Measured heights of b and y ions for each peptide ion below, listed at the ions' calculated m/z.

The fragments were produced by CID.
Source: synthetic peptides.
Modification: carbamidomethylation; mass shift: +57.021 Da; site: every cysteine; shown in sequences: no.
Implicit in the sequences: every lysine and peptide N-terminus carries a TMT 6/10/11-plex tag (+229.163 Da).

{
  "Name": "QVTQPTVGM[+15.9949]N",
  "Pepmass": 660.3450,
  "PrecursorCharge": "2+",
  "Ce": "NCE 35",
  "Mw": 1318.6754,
  "peak_list": {"686.403": [100, "b4+"],"634.286": [88, "y6+"],"983.572": [67, "b7+"],"337.118": [26, "y3+"],"884.504": [13, "b6+"],"436.186": [9, "y4+"],"558.345": [9, "b3+"],"457.297": [7, "b2+"],"762.345": [7, "y7+"],"863.393": [5, "y8+"],"1040.594": [5, "b8+"],"537.234": [3, "y5+"],"280.096": [2, "y2+"],"358.229": [1, "b1+"],"962.461": [1, "y9+"]}
}

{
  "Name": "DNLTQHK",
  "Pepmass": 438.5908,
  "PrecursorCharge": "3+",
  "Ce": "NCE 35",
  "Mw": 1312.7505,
  "peak_list": {"376.276": [100, "y1+"],"513.335": [95, "y2+"],"257.171": [72, "y2++"],"572.324": [55, "b3+"],"801.430": [36, "b5+"],"469.748": [33, "b6++"],"485.288": [33, "y6++"],"673.372": [30, "b4+"],"345.197": [24, "b1+"],"459.240": [19, "b2+"],"371.724": [18, "y4++"],"428.266": [16, "y5++"],"641.393": [14, "y3+"],"321.200": [8, "y3++"],"742.441": [2, "y4+"]}
}

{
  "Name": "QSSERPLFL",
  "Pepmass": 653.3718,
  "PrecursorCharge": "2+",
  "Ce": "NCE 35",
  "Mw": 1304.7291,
  "peak_list": {"948.515": [100, "y8+"],"409.222": [95, "b5++"],"587.825": [90, "b8++"],"358.229": [60, "b1+"],"661.335": [50, "b4+"],"514.290": [45, "b7++"],"817.437": [45, "b5+"],"532.293": [30, "b3+"],"279.170": [25, "y2+"],"489.307": [25, "y4+"],"861.483": [25, "y7+"],"445.261": [20, "b2+"],"774.451": [10, "y6+"],"457.748": [5, "b6++"],"1027.573": [5, "b7+"]}
}

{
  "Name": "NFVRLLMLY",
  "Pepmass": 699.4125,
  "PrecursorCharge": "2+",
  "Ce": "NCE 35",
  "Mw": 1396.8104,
  "peak_list": {"608.875": [100, "b8++"],"552.333": [57, "b7++"],"486.813": [12, "b6++"],"1103.660": [11, "b7+"],"404.741": [10, "y6++"],"539.290": [10, "y4+"],"652.374": [9, "y5+"],"1054.612": [9, "y8+"],"373.729": [8, "b4++"],"491.282": [7, "b2+"],"746.451": [6, "b4+"],"907.543": [6, "y7+"],"295.165": [5, "y2+"],"344.213": [5, "b1+"],"590.350": [5, "b3+"],"972.619": [5, "b6+"],"430.271": [4, "b5++"],"859.535": [4, "b5+"],"1216.744": [4, "b8+"],"808.475": [3, "y6+"],"527.810": [1, "y8++"]}
}

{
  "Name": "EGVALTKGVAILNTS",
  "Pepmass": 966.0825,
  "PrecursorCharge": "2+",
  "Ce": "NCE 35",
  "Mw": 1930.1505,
  "peak_list": {"749.474": [100, "b11++"],"863.037": [77, "b13++"],"806.016": [71, "b12++"],"692.932": [65, "b10++"],"913.561": [53, "b14++"],"657.413": [22, "b9++"],"1313.819": [12, "b9+"],"515.303": [11, "b3+"],"586.340": [11, "b4+"],"607.879": [10, "b8++"],"699.424": [10, "b5+"],"1232.741": [10, "y10+"],"1157.729": [9, "b7+"],"1416.862": [8, "y12+"],"416.234": [7, "b2+"],"579.368": [7, "b7++"],"800.472": [7, "b6+"],"1131.693": [7, "y9+"],"1214.751": [7, "b8+"],"1384.856": [7, "b10+"],"1345.825": [6, "y11+"],"1572.952": [6, "y14+"],"359.213": [5, "b1+"],"1497.940": [5, "b11+"],"758.469": [2, "y13++"],"774.436": [2, "y8+"],"1611.025": [2, "b12+"],"547.309": [1, "y5+"],"708.935": [1, "y12++"],"717.414": [1, "y7+"]}
}

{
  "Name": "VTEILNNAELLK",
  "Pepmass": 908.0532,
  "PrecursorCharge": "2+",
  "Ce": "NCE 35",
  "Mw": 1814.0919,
  "peak_list": {"1143.693": [100, "y8+"],"559.329": [99, "b3+"],"1030.609": [94, "y7+"],"672.413": [87, "b4+"],"785.497": [78, "b5+"],"1486.868": [74, "y11+"],"1213.663": [60, "b9+"],"1256.778": [58, "y9+"],"1439.831": [57, "b11+"],"376.276": [54, "y1+"],"602.444": [50, "y3+"],"1326.747": [47, "b10+"],"1013.583": [43, "b7+"],"802.524": [39, "y5+"],"489.360": [38, "y2+"],"731.486": [34, "y4+"],"1084.620": [33, "b8+"],"916.567": [26, "y6+"],"329.239": [23, "b1+"],"1385.820": [21, "y10+"],"430.286": [14, "b2+"]}
}

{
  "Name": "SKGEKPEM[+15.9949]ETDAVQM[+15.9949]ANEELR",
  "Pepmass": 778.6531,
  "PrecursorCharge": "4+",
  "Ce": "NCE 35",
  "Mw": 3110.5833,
  "peak_list": {"702.717": [100, "b13+++"],"669.694": [90, "b12+++"],"646.301": [86, "y11++"],"745.403": [62, "b14+++"],"1053.571": [38, "b13++"],"731.482": [34, "b3+"],"942.136": [34, "b19+++"],"878.404": [28, "y7+"],"1006.462": [24, "y8+"],"660.331": [21, "y5+"],"1004.037": [21, "b12++"],"481.964": [14, "b7+++"],"751.363": [14, "y17+++"],"794.415": [14, "b15+++"],"899.385": [14, "y15++"],"288.203": [10, "y2+"],"573.990": [10, "b9+++"],"607.673": [10, "b10+++"],"761.346": [10, "y13++"],"968.519": [10, "b11++"],"417.246": [7, "y3+"],"503.735": [7, "y8++"],"546.288": [7, "y4+"],"553.269": [7, "y9++"],"609.395": [7, "b5++"],"696.825": [7, "y12++"],"818.094": [7, "b16+++"],"856.108": [7, "b17+++"],"860.524": [7, "b4+"],"979.831": [7, "b20+++"],"1117.601": [7, "b14++"],"1176.568": [7, "y10+"],"722.442": [3, "b7++"],"834.864": [3, "y14++"],"911.005": [3, "b10++"],"1105.531": [3, "y9+"]}
}

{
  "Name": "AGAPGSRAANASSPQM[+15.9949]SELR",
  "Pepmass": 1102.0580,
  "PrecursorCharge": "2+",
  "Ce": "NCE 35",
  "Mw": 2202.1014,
  "peak_list": {"1915.913": [100, "b18+"],"887.929": [86, "y17++"],"1327.692": [71, "b13+"],"826.473": [57, "b7+"],"968.547": [57, "b9+"],"429.266": [43, "b3+"],"958.460": [43, "b18++"],"1015.002": [43, "b19++"],"1082.590": [43, "b10+"],"1377.643": [43, "y13+"],"504.278": [29, "y4+"],"876.424": [29, "y7+"],"951.958": [29, "y19++"],"963.456": [29, "y8+"],"1050.488": [29, "y9+"],"1153.628": [29, "b11+"],"1240.660": [29, "b12+"],"1552.803": [29, "b15+"],"358.229": [14, "b2+"],"670.372": [14, "b6+"],"810.892": [14, "y15++"],"897.510": [14, "b8+"],"923.447": [14, "y18++"],"1121.526": [14, "y10+"],"1699.838": [14, "b16+"]}
}

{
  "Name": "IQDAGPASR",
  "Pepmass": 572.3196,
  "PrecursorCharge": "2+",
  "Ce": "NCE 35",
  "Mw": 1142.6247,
  "peak_list": {"558.299": [100, "y6+"],"586.340": [89, "b3+"],"801.385": [12, "y8+"],"343.254": [10, "b1+"],"714.398": [10, "b5+"],"471.313": [8, "b2+"],"882.488": [7, "b7+"],"487.262": [5, "y5+"],"657.377": [5, "b4+"],"969.520": [5, "b8+"],"673.326": [4, "y7+"],"430.241": [3, "y4+"],"175.119": [2, "y1+"]}
}